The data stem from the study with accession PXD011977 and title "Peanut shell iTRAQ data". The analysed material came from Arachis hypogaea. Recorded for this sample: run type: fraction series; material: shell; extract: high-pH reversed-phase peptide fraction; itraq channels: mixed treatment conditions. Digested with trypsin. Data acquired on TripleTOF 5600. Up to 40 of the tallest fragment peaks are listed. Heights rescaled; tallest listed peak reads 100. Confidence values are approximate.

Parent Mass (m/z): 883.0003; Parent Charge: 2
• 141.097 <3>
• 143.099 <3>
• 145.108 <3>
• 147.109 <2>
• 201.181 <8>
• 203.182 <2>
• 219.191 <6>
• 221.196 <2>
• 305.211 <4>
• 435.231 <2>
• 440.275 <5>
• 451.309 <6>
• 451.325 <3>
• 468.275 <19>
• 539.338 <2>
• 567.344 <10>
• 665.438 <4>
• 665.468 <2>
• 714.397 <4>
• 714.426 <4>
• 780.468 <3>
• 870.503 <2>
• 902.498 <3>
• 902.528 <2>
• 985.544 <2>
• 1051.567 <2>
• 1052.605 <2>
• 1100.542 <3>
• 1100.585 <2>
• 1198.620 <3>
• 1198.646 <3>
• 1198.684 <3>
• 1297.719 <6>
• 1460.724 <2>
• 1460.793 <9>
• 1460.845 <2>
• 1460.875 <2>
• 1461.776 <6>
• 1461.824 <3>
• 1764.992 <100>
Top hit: [+304.2054]-YVFGVDDTLK[+304.2054] (confidence 99%)
Modified residues: an iTRAQ 8-plex tag on the N-terminus and an iTRAQ 8-plex tag on K10
Chemical formula: C68[13C]14H129N17[15N]2O23
Theoretical neutral mass: 1763.9919 Da
Explained intensity: 66%
Backbone bonds with an ion: 7 of 9
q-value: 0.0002
Interpreted peaks: 1764.992 (p), 468.275 (b1), 567.344 (b2), 1297.719 (y9), 440.275 (a1), 665.438 (y3), 305.211 (intact tag), 714.426 (b3), 1100.542 (b7), 451.325 (y1), 1198.646 (y8), 780.468 (y4), 870.503 (b5), 985.544 (b6)